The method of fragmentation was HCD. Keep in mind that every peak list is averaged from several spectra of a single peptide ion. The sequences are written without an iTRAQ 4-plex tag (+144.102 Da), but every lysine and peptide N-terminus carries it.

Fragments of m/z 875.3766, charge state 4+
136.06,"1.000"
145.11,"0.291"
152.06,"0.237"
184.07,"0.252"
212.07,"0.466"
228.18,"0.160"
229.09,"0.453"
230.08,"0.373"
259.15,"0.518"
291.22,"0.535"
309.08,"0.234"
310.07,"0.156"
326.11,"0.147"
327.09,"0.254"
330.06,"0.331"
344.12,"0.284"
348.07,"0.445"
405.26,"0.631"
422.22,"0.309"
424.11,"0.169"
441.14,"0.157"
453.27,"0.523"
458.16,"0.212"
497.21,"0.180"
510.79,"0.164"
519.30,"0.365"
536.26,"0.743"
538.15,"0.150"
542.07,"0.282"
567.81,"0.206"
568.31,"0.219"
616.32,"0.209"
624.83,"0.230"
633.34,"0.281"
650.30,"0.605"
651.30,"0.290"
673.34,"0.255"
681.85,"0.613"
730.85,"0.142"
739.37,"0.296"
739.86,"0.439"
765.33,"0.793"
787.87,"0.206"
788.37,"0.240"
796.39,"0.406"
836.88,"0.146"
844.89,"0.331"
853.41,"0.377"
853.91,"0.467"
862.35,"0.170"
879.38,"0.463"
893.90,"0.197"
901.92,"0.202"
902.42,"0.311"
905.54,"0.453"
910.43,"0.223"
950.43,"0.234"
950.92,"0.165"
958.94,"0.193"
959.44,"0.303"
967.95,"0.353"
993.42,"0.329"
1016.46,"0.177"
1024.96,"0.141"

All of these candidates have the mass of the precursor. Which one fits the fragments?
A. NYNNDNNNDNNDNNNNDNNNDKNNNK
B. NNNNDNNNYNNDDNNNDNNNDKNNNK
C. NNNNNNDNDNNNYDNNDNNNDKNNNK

Choose A, NYNNDNNNDNNDNNNNDNNNDKNNNK. Matching b and y ions: 22 for A, 16 for B and 14 for C.

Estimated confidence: 99%
Fragment matches:
* 291.22 = y1
* 405.26 = y2
* 519.30 = y3
* 633.34 = y4
* 905.54 = y5
* 453.27 = y5 2+
* 510.79 = y6 2+
* 567.81 = y7 2+
* 624.83 = y8 2+
* 681.85 = y9 2+
* 739.37 = y10 2+
* 796.39 = y11 2+
* 853.41 = y12 2+
* 910.43 = y13 2+
* 1024.96 = y15 2+
* 259.15 = b1
* 422.22 = b2
* 536.26 = b3
* 650.30 = b4
* 765.33 = b5
* 879.38 = b6
* 993.42 = b7
* 616.32 = y4-NH3
* 673.34 = y9-NH3 2+
* 730.85 = y10-NH3 2+
* 787.87 = y11-NH3 2+
* 844.89 = y12-NH3 2+
* 901.92 = y13-NH3 2+
* 958.94 = y14-NH3 2+
* 1016.46 = y15-NH3 2+
* 862.35 = b6-NH3
* 229.09 = int. NN
* 230.08 = int. ND
* 344.12 = int. NND
* 458.16 = int. NNDN
* 145.11 = cleaved tag
* 568.31 = y7 2+ isotope
* 651.30 = b4 isotope
* 739.86 = y10 2+ isotope
* 788.37 = y11-NH3 2+ isotope
* 853.91 = y12 2+ isotope
* 902.42 = y13-NH3 2+ isotope
* 959.44 = y14-NH3 2+ isotope